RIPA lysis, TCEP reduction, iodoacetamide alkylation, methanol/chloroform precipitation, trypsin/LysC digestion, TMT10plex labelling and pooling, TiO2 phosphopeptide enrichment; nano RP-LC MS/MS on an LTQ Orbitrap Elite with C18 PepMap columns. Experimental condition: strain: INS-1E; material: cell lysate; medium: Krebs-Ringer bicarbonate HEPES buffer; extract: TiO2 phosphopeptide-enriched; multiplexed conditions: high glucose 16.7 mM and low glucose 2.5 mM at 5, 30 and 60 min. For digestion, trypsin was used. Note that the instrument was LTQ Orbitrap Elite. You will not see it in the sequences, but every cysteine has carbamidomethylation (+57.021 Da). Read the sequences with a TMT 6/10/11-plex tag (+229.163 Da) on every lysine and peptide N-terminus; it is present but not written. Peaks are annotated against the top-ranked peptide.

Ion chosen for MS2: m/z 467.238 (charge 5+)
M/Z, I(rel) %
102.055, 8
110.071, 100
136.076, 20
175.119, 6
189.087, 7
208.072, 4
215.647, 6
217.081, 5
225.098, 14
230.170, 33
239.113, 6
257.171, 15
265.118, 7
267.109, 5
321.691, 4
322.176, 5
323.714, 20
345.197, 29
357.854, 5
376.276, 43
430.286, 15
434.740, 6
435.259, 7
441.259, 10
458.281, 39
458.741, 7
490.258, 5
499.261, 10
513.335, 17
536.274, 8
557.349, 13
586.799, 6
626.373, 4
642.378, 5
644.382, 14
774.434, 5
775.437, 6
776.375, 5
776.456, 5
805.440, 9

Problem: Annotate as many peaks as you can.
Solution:
| m/z | ion |
|---|---|
| 376.276 | y1+ +K |
| 513.335 | y2+ +H |
| 257.171 | y2++ |
| 642.378 | y3+ +E |
| 321.691 | y3++ |
| 805.440 | y4+ +Y |
| 536.274 | y6++ +HE |
| 357.854 | y6+++ |
| 586.799 | y7++ +T |
| 345.197 | b1+ +D |
| 458.281 | b2+ +I |
| 557.349 | b3+ +V |
| 644.382 | b4+ +S |
| 434.740 | b6++ +HS |
| 499.261 | b7++ +E |
| 458.741 | y5-H2O++ |
| 626.373 | b4-H2O+ |
| 490.258 | b7-H2O++ |
| 430.286 | a2+ |
| 189.087 | internal SE-CO |
| 217.081 | internal SE |
| 225.098 | internal SH |
| 239.113 | internal TH |
| 265.118 | internal YT |
| 267.109 | internal HE |
| 102.055 | imm(E) |
| 110.071 | imm(H) |
| 136.076 | imm(Y) |
| 230.170 | whole tag |

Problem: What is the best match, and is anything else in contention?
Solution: DIVSHSEYTHEYEHK
ID confidence: 99%

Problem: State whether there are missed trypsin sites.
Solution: No.

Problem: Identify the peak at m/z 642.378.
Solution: m/z 642.378 corresponds to y3+, i.e. the last 3 residues (EHK), charge 1+.

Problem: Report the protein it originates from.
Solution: RCG38640, isoform CRA_a (Zfp869, A6KAC2), residues 77 to 91.